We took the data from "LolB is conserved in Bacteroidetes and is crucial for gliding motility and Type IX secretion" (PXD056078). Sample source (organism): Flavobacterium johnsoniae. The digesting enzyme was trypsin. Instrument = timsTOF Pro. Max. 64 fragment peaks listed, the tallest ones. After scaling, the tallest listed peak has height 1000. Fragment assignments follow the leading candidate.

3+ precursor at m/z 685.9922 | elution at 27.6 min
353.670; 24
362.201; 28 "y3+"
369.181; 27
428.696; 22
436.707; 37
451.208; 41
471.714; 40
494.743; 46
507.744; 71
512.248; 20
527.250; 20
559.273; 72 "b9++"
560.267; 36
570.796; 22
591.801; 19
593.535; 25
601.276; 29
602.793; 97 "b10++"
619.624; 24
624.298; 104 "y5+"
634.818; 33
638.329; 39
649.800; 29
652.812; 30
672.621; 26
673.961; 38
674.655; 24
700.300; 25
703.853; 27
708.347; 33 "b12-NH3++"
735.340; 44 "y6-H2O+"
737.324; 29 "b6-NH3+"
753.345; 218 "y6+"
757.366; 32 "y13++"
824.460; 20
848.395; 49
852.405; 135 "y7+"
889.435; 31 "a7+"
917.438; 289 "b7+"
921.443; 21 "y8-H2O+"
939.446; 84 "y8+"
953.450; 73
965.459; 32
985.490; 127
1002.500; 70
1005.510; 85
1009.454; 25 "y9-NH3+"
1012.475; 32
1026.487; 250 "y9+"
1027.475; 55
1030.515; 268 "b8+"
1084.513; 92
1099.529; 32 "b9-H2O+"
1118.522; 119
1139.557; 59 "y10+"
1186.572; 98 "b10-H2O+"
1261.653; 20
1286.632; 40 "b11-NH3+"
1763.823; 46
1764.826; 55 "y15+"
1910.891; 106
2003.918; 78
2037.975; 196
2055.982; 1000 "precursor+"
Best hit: YKHNPNYLSSVEFDTNK (99%)
Modifications: none | Chemical formula: C92H134N24O30 | Explained intensity: 61% | Backbone bonds with an ion: 9 of 16 | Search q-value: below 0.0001 | Order taken from the database: Y1-K2, H3-N4, P5-Y7, F13-D14, T15-K17